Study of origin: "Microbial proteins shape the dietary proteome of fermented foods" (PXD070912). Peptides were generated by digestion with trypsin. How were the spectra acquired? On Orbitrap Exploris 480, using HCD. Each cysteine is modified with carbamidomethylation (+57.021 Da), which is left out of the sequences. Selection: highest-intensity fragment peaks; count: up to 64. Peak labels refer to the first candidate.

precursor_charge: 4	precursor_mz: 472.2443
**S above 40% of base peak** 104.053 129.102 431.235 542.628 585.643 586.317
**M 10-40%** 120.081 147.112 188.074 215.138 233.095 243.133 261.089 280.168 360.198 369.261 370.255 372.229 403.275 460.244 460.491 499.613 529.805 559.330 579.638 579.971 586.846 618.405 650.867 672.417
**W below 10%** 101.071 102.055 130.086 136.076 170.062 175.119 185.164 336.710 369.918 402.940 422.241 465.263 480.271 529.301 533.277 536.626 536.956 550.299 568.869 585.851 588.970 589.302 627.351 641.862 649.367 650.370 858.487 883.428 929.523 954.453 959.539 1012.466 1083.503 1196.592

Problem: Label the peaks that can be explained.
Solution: 102.055 -> imm. E, 104.053 -> imm. M, 175.119 -> y1, 233.095 -> a2, 261.089 -> b2, 280.168 -> y5++, 336.710 -> y6++, 360.198 -> y3, 372.229 -> y7++, 431.235 -> y4, 465.263 -> y9++, 499.613 -> y15+++, 533.277 -> b16+++, 542.628 -> y16+++, 559.330 -> y5, 585.643 -> y17+++, 627.351 -> y13++, 672.417 -> y6, 858.487 -> y8, 929.523 -> y9

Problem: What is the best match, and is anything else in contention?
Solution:
1. MEESRPGAVADALKAANR, confident
Likely co-fragmented peptide: RLVVSKNKPLVVQFQK (4+), giving 147.112 -> y1, 369.261 -> b3, 422.241 -> y3, 550.299 -> y4, 649.367 -> y5